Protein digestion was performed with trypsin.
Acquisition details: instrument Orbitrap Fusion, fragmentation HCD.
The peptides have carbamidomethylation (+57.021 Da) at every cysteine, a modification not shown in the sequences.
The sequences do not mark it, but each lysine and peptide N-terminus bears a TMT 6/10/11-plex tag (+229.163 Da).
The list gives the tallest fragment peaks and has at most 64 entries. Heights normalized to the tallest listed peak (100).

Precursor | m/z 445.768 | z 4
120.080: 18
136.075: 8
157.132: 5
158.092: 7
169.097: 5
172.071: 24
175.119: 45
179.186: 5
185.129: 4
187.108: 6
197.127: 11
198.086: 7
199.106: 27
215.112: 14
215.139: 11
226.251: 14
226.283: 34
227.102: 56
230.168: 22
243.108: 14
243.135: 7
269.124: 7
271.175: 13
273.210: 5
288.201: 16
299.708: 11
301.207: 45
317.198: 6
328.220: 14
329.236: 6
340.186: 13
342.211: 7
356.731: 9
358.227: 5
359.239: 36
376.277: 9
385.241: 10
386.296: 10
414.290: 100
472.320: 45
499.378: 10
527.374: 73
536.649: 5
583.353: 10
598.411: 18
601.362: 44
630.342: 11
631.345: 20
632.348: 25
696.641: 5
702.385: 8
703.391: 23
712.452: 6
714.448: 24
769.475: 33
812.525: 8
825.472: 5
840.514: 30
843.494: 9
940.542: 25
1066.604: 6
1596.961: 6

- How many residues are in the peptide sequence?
  A total of 16 residues.

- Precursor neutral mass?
  Using (m/z − 1.00728) × 4, the mass is 1779.043 Da.

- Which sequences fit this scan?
  ALIAGGGAPEIELALR (0.99)

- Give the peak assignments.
  b2 414.290, b3 527.374, internal PE 227.102, b1 301.207, y4 472.320, y1 175.119, y5 601.362, y3 359.239, b7 769.475, b8 840.514, internal PE-CO 199.106, y8 940.542, y6 714.448, internal GGG 172.071, cleaved tag 230.168, b4 598.411, y2 288.201, internal AGGG 243.108, internal PEI 340.186, y2-NH3 271.175, internal EI-CO 215.139, a2 386.296, a3 499.378, y5-H2O 583.353, y7 843.494, y3-NH3 342.211, internal EI 243.135, y1-NH3 158.092, b10 1066.604, b6 712.452, a1 273.210, internal IA-CO 157.132, y7-H2O 825.472, internal AP 169.097, internal IA 185.129

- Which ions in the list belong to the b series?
  b1, b2, b3, b4, b6, b7, b8 and b10.